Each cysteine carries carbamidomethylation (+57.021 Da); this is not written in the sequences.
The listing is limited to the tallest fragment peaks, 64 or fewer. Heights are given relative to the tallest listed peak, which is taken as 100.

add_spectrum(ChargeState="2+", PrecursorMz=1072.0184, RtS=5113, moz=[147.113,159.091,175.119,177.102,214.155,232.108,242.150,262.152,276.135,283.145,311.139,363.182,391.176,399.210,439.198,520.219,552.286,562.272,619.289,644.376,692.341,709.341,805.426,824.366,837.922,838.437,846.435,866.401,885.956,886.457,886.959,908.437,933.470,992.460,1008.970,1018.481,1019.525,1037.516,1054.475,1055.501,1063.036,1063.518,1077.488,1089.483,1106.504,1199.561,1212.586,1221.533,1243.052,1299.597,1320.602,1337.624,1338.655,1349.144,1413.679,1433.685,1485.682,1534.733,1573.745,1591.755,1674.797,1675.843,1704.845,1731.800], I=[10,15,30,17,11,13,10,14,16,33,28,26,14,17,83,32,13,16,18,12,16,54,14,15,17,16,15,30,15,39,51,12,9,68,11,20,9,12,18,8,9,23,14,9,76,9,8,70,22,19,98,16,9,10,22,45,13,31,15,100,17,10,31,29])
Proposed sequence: YFQIGTIVDNPADFYHSR (confidence 99%)
Modifications: none; Formula: C99H139N25O29; Calculated mass: 2142.0171 Da; Mass error: +2.4 ppm; Share of listed intensity explained: 59%; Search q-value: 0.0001; Measured neutral mass: 2142.022 Da
Explained peaks:
mz,ion
175.119,y1+
262.152,y2+
399.210,y3+
562.272,y4+
709.341,y5+
824.366,y6+
992.460,y8+
1106.504,y9+
1221.533,y10+
1320.602,y11+
1433.685,y12+
1534.733,y13+
1591.755,y14+
1704.845,y15+
311.139,b2+
439.198,b3+
552.286,b4+
1089.483,y9-NH3+
1573.745,y14-H2O+
908.437,y16-NH3++
692.341,b6-H2O+
805.426,b7-H2O+
1019.525,b9-H2O+
283.145,a2+
214.155,internal-QI-CO
242.150,internal-QI
276.135,internal-FQ

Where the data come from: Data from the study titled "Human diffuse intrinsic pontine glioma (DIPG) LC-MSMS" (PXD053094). The sample was obtained from Homo sapiens. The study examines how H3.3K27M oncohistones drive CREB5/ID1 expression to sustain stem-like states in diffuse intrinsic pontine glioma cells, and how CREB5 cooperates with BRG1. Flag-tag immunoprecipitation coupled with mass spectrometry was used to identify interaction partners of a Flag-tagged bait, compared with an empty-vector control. Sample conditions: material: anti-Flag immunoprecipitate from whole-cell lysate; extract: Flag affinity pull-down, SDS-PAGE gel bands. Proteins were subjected to digestion with trypsin. Measured on Q Exactive HF (HCD).